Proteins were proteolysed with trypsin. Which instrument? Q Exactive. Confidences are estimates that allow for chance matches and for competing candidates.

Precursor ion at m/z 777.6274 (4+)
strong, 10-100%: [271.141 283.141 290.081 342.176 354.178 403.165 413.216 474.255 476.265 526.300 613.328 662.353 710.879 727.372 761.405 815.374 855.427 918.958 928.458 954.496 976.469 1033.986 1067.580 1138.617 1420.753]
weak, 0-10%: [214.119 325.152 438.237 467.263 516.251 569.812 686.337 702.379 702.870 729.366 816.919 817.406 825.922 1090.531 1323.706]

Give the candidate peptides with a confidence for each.
AQAAAIC[Carbamidomethyl]EIIDDGEETPGQALVQNHGMLR
Conf.: confident

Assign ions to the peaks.
214.119: int(AAA)
271.141: b3
283.141: int(PGQ)
290.081: int(C[Carbamidomethyl]E)
325.152: b4-NH3
342.176: b4
354.178: int(PGQA)
403.165: int(IC[Carbamidomethyl]E)
413.216: b5
467.263: int(PGQAL)
474.255: y13 3+
476.265: y4
516.251: int(IC[Carbamidomethyl]EI)
526.300: b6
569.812: y10 2+
613.328: y5
662.353: y12 2+
686.337: b7
710.879: y13 2+
727.372: y6
761.405: y14 2+
815.374: b8
816.919: y15-H2O 2+
817.406: y15-NH3 2+
825.922: y15 2+
855.427: y7
918.958: y17 2+
928.458: b9
954.496: y8
976.469: y18 2+
1033.986: y19 2+
1067.580: y9
1090.531: y20 2+
1138.617: y10
1323.706: y12
1420.753: y13

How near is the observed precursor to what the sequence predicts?
m/z calculated: 777.6276. Resulting error: -0.2 ppm.

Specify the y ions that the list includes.
y4, y5, y6, y7, y8, y9, y10, y12, y13, y14, y15, y17, y18, y19 and y20.

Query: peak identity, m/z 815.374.
The peak at m/z 815.374 belongs to b8, i.e. the first 8 residues (AQAAAICE), charge 1+.

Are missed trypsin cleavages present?
Zero.